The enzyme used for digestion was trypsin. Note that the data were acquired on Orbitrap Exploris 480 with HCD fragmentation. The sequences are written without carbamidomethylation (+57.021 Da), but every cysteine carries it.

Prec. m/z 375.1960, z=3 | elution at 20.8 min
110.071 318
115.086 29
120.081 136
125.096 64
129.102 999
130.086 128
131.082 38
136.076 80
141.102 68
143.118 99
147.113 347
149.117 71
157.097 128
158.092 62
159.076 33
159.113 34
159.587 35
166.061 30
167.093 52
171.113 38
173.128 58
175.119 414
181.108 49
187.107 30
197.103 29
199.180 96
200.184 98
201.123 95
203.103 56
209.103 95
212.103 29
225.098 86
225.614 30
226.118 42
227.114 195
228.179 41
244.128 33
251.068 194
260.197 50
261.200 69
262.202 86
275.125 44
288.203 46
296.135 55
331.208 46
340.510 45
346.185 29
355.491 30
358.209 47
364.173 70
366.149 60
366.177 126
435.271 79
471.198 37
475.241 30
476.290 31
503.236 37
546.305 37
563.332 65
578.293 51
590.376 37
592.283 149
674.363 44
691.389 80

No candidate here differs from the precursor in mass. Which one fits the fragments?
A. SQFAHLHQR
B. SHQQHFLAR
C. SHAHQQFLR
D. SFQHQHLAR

C, namely SHAHQQFLR. b and y ions that find a matching peak: 2 for A, 3 for B, 7 for C and 2 for D.

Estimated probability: 0.99
Matched peaks:
y1	175.119
immonium H	110.071
immonium F	120.081
b2	225.098
y5	691.389
y3	435.271
y4	563.332
y1-NH3	158.092
b3	296.135
y2	288.203
y5-NH3	674.363
y4-NH3	546.305
y8+++	346.185
a2	197.103